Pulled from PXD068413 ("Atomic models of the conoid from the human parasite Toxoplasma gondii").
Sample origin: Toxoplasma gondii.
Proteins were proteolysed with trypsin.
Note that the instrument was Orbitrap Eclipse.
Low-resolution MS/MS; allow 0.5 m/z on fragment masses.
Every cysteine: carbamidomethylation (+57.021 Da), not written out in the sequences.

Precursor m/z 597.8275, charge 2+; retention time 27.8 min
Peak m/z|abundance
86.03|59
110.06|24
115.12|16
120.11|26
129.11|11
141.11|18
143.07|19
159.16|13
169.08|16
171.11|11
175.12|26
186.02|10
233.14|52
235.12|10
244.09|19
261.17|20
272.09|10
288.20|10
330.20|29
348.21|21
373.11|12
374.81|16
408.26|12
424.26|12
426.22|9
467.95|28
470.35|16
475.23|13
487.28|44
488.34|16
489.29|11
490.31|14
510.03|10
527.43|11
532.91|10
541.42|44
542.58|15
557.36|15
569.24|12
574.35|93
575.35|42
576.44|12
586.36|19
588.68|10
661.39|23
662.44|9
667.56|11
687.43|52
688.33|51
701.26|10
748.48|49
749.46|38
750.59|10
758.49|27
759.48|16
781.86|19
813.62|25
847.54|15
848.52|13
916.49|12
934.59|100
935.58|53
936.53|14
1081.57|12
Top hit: IFSVSSVGKDR
Estimated confidence: 99%
Could also be: none close
Modifications: none
Chemical formula: C52H87N15O17
Explained intensity: 48%
Backbone bonds with an ion: 8 of 10
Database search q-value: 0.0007
From protein: Uncharacterized protein (TGME49_255160, S8F0C2)
Residues: 223-233
Ions assigned:
m/z 934.59: y(9)
m/z 574.35: y(5)
m/z 935.58: y(9) isotope
m/z 233.14: a(2)
m/z 748.48: y(7)
m/z 541.42: y(10)++
m/z 575.35: y(5) isotope
m/z 330.20: b(3)-H2O
m/z 467.95: y(9)++
m/z 175.12: y(1)
m/z 120.11: immonium F
m/z 661.39: y(6)
m/z 348.21: b(3)
m/z 261.17: b(2)
m/z 374.81: y(7)++
m/z 847.54: y(8)
m/z 557.36: y(5)-NH3
m/z 475.23: y(4)
m/z 916.49: y(9)-H2O
m/z 1081.57: y(10)
m/z 424.26: y(8)++
m/z 662.44: y(6) isotope